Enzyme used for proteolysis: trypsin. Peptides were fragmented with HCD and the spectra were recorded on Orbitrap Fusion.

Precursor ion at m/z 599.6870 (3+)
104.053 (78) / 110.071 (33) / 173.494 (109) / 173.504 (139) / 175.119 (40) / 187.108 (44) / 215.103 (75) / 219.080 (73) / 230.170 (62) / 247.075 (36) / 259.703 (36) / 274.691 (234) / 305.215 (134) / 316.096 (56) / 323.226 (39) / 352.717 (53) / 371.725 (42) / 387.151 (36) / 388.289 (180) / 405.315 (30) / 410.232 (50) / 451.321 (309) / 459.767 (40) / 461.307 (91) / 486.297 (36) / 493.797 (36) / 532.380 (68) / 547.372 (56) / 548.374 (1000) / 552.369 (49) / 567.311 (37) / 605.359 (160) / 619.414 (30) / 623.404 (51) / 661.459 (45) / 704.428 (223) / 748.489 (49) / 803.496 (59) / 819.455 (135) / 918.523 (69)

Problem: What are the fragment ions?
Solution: 451.321 y(1) +K[TMTpro] | 548.374 y(2) +P | 274.691 y(2) 2+ | 661.459 y(3) +L | 748.489 y(4) +S | 532.380 b(2) +VK[TMTpro] | 704.428 b(4) +GD | 352.717 b(4) 2+ | 803.496 b(5) +V | 918.523 b(6) +D | 459.767 b(6) 2+ | 187.108 int DV-CO | 215.103 int DV | 219.080 int MS | 247.075 int DM | 387.151 int GDVD | 605.359 int K[TMTpro]GD | 104.053 imm M | 305.215 tag ion

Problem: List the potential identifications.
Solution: VK[TMTpro]GDVDMSLPK[TMTpro]
Match confidence: very high
Could also be: -

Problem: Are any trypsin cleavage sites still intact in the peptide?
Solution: 1, after K2.

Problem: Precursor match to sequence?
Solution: The mass error is +1.6 ppm, as the calculated m/z is 599.6860.

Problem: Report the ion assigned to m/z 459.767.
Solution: m/z 459.767 is identified as b(6) 2+, representing the first 6 residues (VKGDVD), charge 2+.